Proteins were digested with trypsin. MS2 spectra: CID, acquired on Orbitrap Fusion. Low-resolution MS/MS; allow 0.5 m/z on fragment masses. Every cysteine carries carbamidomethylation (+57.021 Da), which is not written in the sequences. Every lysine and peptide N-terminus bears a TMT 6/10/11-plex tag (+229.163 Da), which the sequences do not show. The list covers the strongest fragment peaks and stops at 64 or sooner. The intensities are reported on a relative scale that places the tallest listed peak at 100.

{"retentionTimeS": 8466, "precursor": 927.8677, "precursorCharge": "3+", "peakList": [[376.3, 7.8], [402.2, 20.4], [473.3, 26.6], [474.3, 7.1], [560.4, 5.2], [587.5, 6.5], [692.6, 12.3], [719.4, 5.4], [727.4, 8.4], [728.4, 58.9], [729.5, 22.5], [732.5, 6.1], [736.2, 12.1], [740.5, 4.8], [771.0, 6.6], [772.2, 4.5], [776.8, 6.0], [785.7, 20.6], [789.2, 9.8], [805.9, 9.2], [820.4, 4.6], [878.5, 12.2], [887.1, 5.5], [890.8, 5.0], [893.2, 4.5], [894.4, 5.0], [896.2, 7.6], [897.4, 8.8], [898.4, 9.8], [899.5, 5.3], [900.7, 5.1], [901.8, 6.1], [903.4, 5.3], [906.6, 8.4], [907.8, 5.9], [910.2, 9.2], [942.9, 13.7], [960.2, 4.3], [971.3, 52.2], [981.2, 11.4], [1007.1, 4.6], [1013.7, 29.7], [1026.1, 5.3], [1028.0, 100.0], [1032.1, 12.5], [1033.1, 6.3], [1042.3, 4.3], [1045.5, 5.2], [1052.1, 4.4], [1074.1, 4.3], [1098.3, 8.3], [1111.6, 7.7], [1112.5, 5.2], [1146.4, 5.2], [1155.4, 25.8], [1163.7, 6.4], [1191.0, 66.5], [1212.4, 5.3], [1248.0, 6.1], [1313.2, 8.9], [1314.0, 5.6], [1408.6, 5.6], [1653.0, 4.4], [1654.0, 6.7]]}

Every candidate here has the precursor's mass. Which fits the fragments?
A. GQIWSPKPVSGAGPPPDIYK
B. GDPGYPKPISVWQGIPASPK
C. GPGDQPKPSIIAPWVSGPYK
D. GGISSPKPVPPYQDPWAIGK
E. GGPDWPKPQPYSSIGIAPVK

B
In terms of matched b and y ions, the counts are 4 for A, 21 for B, 3 for C, 7 for D and 3 for E.

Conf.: high, 99%
Ions assigned: [(376.3, "y1"), (402.2, "b2"), (473.3, "y2"), (474.3, "y2 M+1"), (560.4, "y3"), (587.5, "b7^2"), (692.6, "b9^2"), (719.4, "b5"), (728.4, "y5"), (729.5, "y5 M+1"), (736.2, "b10^2"), (785.7, "b11^2"), (878.5, "b12^2"), (898.4, "y7"), (899.5, "y7 M+1"), (942.9, "b13^2"), (971.3, "b14^2"), (1028.0, "b15^2"), (1032.1, "y15^2"), (1111.6, "b17^2"), (1155.4, "b18^2"), (1191.0, "y18^2")]